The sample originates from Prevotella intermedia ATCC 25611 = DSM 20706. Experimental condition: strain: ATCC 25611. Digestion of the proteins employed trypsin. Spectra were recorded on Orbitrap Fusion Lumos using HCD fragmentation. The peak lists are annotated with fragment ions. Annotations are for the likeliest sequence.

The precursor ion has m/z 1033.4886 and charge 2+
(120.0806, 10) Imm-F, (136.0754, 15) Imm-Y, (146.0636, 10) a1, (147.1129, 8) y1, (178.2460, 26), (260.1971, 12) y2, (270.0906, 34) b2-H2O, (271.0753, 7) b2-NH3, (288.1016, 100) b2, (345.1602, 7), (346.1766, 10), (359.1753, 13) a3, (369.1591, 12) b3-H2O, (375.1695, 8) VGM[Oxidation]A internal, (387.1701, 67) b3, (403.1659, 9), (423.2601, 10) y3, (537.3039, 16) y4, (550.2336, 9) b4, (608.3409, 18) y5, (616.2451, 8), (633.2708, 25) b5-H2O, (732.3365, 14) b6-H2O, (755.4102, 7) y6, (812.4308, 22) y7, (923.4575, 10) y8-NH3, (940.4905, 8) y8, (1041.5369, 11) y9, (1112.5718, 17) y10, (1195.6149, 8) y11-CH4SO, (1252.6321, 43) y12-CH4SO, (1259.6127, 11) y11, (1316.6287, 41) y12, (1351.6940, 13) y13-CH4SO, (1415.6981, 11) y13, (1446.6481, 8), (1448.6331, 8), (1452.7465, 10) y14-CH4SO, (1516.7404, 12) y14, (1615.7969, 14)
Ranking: {"[Acetyl]-MNVYTVGM[Oxidation]ATQGFANYLK": "medium"}